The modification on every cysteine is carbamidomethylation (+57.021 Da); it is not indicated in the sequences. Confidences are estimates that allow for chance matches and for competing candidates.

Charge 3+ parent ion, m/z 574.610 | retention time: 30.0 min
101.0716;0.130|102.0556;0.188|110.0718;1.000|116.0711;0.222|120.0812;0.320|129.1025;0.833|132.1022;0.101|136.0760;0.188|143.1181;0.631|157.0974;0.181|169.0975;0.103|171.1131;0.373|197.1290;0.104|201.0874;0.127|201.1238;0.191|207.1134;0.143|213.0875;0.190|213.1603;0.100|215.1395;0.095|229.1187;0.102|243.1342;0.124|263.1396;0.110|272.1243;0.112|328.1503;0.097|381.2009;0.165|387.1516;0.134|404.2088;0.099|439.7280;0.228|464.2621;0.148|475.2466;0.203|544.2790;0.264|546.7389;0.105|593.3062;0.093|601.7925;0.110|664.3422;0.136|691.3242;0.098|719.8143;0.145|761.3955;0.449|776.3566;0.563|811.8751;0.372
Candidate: VASFDDERARDQAEI
Probability correct: 0.90
Competing matches: none in contention
Mods: none
Molecular formula: C71H112N22O28
Calculated mass: 1720.8016 Da
Share of listed intensity explained: 35%
Backbone bonds with an ion: 5 of 14
Observed mass: 1720.808 Da
Peptide ends: one end was not made by the enzyme
Identified fragments: [(101.0716, "immonium Q"), (102.0556, "immonium E"), (120.0812, "immonium F"), (132.1022, "y1"), (143.1181, "a2"), (171.1131, "b2"), (243.1342, "y2-H2O"), (544.2790, "y9^2"), (601.7925, "y10^2"), (776.3566, "y13^2"), (811.8751, "y14^2")]

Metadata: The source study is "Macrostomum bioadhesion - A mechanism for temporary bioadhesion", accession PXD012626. The sample derives from Macrostomum lignano. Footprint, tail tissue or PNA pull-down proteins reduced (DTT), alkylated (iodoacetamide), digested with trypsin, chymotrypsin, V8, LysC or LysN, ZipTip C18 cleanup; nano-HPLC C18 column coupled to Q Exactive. The proteins underwent Lys-N digestion. These are HCD spectra acquired on Q Exactive.